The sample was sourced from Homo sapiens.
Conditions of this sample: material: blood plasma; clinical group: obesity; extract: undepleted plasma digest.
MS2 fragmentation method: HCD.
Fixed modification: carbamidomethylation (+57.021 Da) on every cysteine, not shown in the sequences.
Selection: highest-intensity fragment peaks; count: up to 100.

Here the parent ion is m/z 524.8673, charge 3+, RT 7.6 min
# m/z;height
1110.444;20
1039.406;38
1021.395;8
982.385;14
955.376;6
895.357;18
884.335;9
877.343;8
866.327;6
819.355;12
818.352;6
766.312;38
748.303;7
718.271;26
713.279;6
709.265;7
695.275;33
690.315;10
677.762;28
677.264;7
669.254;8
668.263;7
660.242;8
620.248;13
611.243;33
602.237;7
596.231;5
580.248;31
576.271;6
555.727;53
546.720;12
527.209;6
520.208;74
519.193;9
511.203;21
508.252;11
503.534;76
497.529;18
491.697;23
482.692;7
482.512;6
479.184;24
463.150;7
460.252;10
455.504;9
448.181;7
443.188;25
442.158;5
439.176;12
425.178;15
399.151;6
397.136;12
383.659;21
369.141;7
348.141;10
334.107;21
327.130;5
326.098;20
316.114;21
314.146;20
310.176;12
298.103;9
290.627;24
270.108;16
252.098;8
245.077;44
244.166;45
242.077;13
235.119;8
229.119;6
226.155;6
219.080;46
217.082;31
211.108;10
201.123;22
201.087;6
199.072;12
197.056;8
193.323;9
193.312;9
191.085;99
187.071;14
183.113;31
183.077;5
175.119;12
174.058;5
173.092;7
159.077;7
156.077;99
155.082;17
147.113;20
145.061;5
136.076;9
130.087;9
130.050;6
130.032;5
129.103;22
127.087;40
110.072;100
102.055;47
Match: M(+15.99)ADEAGSEADHEGTH, probability 99%
Calculated mass: 1571.5794 Da
Share of listed intensity explained: 71%
From protein: Fibrinogen alpha chain (FGA, P02671)
Protein's organism: Homo sapiens
Observed mass: 1571.580 Da
Residues whose order the peaks leave open: G13-T14
Fragment assignments: {"immonium E": 102.055, "immonium H": 110.072, "internal-GS": 145.061, "b2-CH4SO": 155.082, "y1": 156.077, "internal-GT": 159.077, "internal-EA-CO": 173.092, "internal-EA-H2O": 183.077, "internal-AD": 187.071, "a2": 191.085, "internal-SE-H2O": 199.072, "internal-EA": 201.087, "internal-SE": 217.082, "b2": 219.080, "internal-DE": 245.077, "b3-CH4SO": 270.108, "y5²⁺": 290.627, "internal-ADE-H2O": 298.103, "y3": 314.146, "internal-ADE": 316.114, "b3": 334.107, "y6²⁺": 348.141, "y7²⁺": 383.659, "b4-CH4SO": 399.151, "y4-H2O": 425.178, "y8-H2O²⁺": 439.176, "y4": 443.188, "y8²⁺": 448.181, "b4": 463.150, "y9-H2O²⁺": 482.692, "y9²⁺": 491.697, "parent-CH4SO³⁺": 503.534, "y10-H2O²⁺": 511.203, "parent-NH3³⁺": 519.193, "y10²⁺": 520.208, "b6-CH4SO": 527.209, "y11-H2O²⁺": 546.720, "y11²⁺": 555.727, "y5": 580.248, "y12-H2O²⁺": 611.243, "y12²⁺": 620.248, "y6-H2O": 677.264, "y13²⁺": 677.762, "y6": 695.275, "b14²⁺": 709.265, "y14²⁺": 713.279, "y7-H2O": 748.303, "y7": 766.312, "y8-H2O": 877.343, "y8": 895.357, "y9": 982.385, "y10-H2O": 1021.395, "y10": 1039.406, "y11": 1110.444}